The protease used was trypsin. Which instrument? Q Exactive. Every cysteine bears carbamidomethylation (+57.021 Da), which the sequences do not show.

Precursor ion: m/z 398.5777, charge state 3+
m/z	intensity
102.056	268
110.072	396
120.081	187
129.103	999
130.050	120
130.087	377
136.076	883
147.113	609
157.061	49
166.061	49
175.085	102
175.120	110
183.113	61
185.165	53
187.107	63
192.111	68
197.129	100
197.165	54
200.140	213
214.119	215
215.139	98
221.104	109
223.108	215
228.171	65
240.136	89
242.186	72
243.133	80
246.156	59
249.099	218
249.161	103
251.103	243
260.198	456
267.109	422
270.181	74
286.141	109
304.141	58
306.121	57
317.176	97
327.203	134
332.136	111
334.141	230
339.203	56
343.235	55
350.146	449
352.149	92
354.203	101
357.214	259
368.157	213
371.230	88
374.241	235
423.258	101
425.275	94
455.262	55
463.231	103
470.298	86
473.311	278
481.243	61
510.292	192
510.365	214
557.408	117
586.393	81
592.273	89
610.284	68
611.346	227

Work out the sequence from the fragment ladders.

Neutral mass 1192.711 Da (precursor m/z 398.5777, 3+).

The y series is read from the C-terminus and starts from water plus a proton (19.018):
y1 147.113: +128.095 = K
y2 260.198: +113.085 = L/I
y3 423.258: +163.060 = Y
y4 510.292: +87.034 = S
y5 611.346: +101.054 = T
From the final y ion to the full peptide (MH+): 582.37 = an unassigned stretch

b series, reading in from the N-terminus, initial value a proton (1.007):
b2 228.171: +227.164 = possibly K + V
b3 357.214: +129.043 = E
b4 470.298: +113.084 = L/I

From b 470.298, y 611.346 and the neutral mass: 113.08 = L/I

These singly charged ions give only part of the sequence: {227.164}ELLTSYLK. Mass does not tell L from I, so L stands for either.

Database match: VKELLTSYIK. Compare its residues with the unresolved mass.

227.164 Da is VK, whose residues add up to 227.163.
Total: 1192.707 Da calculated, 1192.711 Da from the precursor.

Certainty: very high, 99%
Peak annotations:
102.056 E immonium
129.103 y1-H2O
130.087 y1-NH3
136.076 Y immonium
147.113 y1
228.171 b2
242.186 y2-H2O
260.198 y2
334.141 internal TSY-H2O
339.203 b3-H2O
352.149 internal TSY
354.203 y6-NH3++
357.214 b3
371.230 internal KEL
423.258 y3
470.298 b4
510.292 y4
611.346 y5
Another precursor seems to contribute: EHTLELVNLK (3+, m/z 399.23): b2 267.109, b3 368.157, y3 374.241, y4 473.311, b4 481.243, y5 586.393, b5 610.284